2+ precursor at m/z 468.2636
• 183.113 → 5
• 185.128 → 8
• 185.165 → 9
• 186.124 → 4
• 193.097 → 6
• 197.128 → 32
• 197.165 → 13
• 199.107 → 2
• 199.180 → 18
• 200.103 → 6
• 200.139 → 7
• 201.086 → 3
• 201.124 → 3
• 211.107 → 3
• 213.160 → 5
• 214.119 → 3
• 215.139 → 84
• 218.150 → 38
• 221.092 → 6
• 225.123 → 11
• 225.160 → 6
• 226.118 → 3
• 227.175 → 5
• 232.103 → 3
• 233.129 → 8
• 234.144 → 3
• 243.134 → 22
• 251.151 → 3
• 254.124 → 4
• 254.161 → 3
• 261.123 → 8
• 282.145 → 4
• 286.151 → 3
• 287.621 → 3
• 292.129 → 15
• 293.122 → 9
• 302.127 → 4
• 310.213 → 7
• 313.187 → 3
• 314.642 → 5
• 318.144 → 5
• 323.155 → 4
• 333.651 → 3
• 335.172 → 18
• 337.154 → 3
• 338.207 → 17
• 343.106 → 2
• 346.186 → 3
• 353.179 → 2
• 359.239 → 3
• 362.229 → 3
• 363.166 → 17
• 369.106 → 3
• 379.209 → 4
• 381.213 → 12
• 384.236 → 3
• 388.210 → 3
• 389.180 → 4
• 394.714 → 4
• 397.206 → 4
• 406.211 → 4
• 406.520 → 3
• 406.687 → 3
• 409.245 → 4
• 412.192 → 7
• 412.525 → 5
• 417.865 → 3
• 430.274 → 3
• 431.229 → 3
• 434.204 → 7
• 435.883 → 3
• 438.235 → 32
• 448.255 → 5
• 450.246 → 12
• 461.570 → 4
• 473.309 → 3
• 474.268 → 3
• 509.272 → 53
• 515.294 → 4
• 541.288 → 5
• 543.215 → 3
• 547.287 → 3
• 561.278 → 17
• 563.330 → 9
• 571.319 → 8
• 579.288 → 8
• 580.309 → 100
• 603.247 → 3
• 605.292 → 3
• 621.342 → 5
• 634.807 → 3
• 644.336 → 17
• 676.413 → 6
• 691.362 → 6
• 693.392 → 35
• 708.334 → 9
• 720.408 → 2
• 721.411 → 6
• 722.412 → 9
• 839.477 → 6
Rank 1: ELIAAGYAK [very high, 99%]
Elemental formula: C43H70N10O13; Calculated monoisotopic mass: 934.5124 Da; Error: +0.3 ppm; Intensity explained: 55%; Bonds covered: 6 of 8; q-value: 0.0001; Protein match: PNPLA domain-containing protein (CT1556, Q8KC70); Organism: Chlorobaculum tepidum; Neutral mass: 934.513 Da; Stretches of unproven order: E1-L2, A8-K9
Explained peaks: 185.128 -> int. IA; 193.097 -> int. GY-CO; 199.180 -> int. LI-CO; 200.103 -> int. AAG; 200.139 -> y2-H2O+; 201.124 -> y2-NH3+; 211.107 -> y4-NH3++; 215.139 -> a2+; 218.150 -> y2+; 221.092 -> int. GY; 225.123 -> b2-H2O+; 227.175 -> int. LI; 243.134 -> b2+; 282.145 -> y6-NH3++; 292.129 -> int. AGY; 313.187 -> int. IAAG; 338.207 -> b3-H2O+; 363.166 -> int. AAGY; 381.213 -> y3+; 409.245 -> b4-H2O+; 438.235 -> y4+; 509.272 -> y5+; 580.309 -> y6+; 693.392 -> y7+

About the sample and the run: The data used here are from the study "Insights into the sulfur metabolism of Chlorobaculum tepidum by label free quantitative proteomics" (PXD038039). Species: Chlorobaculum tepidum TLS. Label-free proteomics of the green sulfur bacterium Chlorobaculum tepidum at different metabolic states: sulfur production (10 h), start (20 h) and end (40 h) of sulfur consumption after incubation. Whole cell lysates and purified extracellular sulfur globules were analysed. The peptides result from digestion with trypsin. Note that fragmentation was by HCD.